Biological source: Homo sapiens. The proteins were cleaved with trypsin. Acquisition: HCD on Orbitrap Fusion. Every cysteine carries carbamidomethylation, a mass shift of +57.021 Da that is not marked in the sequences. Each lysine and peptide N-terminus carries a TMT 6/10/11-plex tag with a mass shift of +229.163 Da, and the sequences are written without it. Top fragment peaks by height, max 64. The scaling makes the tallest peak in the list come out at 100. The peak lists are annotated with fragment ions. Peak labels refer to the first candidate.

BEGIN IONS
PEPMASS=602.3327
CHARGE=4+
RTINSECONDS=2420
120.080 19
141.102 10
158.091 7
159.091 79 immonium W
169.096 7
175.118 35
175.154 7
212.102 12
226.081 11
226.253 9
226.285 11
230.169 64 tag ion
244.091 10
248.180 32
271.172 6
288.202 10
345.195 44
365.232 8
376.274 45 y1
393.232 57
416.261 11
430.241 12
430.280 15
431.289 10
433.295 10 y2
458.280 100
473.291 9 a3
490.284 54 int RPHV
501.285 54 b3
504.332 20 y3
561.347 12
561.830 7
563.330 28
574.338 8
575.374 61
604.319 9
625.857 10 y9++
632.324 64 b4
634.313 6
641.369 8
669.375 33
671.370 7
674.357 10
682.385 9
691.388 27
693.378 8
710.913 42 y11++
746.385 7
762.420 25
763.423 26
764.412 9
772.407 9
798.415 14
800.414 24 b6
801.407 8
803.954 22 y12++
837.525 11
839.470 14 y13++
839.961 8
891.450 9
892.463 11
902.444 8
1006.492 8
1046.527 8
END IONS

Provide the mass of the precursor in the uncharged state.
2405.302 Da, the result of (m/z minus 1.00728) times 4.

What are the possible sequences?
EAAMPAWGLEQRPHVAGK, 99%